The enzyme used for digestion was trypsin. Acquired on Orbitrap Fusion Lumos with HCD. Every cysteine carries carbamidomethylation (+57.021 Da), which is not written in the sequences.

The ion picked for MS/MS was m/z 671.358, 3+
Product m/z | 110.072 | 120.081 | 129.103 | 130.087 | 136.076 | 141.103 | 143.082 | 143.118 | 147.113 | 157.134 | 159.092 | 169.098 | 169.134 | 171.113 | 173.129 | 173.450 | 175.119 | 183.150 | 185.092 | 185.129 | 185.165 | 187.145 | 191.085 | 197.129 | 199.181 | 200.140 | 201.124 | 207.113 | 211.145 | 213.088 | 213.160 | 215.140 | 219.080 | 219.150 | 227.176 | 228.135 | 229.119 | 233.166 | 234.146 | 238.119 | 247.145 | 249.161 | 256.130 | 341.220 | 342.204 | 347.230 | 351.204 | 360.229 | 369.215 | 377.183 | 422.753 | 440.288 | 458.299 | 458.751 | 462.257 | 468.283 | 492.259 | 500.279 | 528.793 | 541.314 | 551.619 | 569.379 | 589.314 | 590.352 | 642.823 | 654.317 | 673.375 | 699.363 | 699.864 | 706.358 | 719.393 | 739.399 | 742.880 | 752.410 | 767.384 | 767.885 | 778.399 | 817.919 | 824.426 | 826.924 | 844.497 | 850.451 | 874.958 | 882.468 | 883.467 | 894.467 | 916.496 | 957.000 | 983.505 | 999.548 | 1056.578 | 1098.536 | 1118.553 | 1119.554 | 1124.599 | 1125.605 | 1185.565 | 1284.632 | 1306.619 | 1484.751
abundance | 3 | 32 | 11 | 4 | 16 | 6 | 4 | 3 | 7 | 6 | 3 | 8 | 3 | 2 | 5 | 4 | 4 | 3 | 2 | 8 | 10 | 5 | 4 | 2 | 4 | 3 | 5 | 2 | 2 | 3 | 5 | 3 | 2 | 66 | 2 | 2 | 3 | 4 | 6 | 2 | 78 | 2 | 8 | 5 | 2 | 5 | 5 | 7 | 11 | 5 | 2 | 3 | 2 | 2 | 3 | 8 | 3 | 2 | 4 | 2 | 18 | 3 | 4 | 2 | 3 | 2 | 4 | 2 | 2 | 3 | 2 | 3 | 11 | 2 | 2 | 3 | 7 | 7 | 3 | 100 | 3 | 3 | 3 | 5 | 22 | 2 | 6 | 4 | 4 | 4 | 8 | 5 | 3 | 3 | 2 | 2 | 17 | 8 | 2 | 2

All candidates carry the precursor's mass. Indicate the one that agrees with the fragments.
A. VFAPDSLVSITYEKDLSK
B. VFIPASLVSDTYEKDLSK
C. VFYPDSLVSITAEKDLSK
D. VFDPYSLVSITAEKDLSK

Candidate B. Looking at matched b and y ions, we get 13 for A, 21 for B, 9 for C and 9 for D.

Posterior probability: 0.99
Annotated peaks: 147.113 = y1, 234.146 = y2, 347.230 = y3, 462.257 = y4, 590.352 = y5, 719.393 = y6, 983.505 = y8, 492.259 = y8^2, 1098.536 = y9, 1185.565 = y10, 1284.632 = y11, 642.823 = y11^2, 699.363 = y12^2, 1484.751 = y13, 742.880 = y13^2, 778.399 = y14^2, 826.924 = y15^2, 551.619 = y15^3, 883.467 = y16^2, 589.314 = y16^3, 957.000 = y17^2, 247.145 = b2, 360.229 = b3, 129.103 = y1-18, 130.087 = y1-17, 817.919 = y15-18^2, 874.958 = y16-17^2, 824.426 = b15-18^2, 219.150 = a2, 141.103 = int PA-28, 169.098 = int PA, 173.129 = int SL-28, 183.150 = int IP-28, 185.165 = int LV-28, 201.124 = int SL, 211.145 = int IP, 213.160 = int LV, 229.119 = int DL, 238.119 = int PAS-18, 256.130 = int PAS, 369.215 = int IPAS, 468.283 = int PASLV, 120.081 = F immonium, 136.076 = Y immonium, 699.864 = y12^2 isotope